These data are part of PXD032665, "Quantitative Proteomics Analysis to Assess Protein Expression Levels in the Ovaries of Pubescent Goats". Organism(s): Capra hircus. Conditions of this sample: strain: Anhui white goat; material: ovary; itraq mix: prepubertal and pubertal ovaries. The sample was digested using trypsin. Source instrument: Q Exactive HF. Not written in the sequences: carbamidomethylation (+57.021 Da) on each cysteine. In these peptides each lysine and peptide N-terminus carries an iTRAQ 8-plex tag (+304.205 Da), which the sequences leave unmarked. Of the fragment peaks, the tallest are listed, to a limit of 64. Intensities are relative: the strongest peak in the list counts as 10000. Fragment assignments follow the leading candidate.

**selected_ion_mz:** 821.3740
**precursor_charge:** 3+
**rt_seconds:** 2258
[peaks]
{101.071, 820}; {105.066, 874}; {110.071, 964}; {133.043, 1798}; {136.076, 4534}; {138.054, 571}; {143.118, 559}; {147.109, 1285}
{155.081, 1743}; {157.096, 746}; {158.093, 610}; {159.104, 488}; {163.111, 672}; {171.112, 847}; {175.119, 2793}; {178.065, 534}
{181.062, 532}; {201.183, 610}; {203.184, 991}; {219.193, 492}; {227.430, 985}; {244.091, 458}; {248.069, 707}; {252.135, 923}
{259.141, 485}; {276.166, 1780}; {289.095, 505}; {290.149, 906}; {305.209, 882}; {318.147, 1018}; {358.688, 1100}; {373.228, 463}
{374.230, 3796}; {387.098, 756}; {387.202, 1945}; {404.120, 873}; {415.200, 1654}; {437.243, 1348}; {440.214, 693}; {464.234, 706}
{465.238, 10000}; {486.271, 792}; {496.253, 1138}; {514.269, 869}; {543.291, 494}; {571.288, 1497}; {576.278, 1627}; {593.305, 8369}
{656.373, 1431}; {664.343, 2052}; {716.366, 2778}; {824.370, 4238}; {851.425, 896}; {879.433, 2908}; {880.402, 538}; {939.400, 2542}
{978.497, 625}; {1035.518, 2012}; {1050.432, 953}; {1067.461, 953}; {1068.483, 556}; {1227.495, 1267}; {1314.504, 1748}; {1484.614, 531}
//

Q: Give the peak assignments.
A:
* 465.238 = b1
* 593.305 = y5
* 136.076 = Y immonium
* 824.370 = y7
* 879.433 = b5
* 175.119 = y1
* 716.366 = b4
* 939.400 = y8
* 664.343 = y6
* 1035.518 = b7
* 133.043 = C(cam) immonium
* 276.166 = y2
* 1314.504 = y11
* 155.081 = int(PG)
* 415.200 = int(PPGY)
* 576.278 = y5-NH3
* 571.288 = int(PPGYVG)
* 437.243 = a1
* 1227.495 = y10
* 496.253 = y4
* 318.147 = int(PGY)
* 1067.461 = y9
* 1050.432 = y9-NH3
* 252.135 = int(PPG)
* 404.120 = int(CQD)
* 514.269 = int(PPGYV)
* 171.112 = int(GL)
* 101.071 = Q immonium
* 157.096 = int(VG)
* 248.069 = int(SC)
* 978.497 = b6
* 158.093 = y1-NH3
* 143.118 = int(GL-CO)
* 1484.614 = y13
* 289.095 = int(CQ)
* 259.141 = y2-NH3
* 244.091 = int(QD)

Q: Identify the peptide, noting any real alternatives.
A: CPPGYVGLSCQDCAPGYTR
Confidence: 0.99

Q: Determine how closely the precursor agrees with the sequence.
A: theoretical_mz=821.3783; error=-5.3 ppm.

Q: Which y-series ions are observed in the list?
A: y1, y2, y4, y5, y6, y7, y8, y9, y10, y11 and y13.

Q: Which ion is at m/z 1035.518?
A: m/z 1035.518 is assigned as b7, that is, the first 7 residues (CPPGYVG), charge 1+.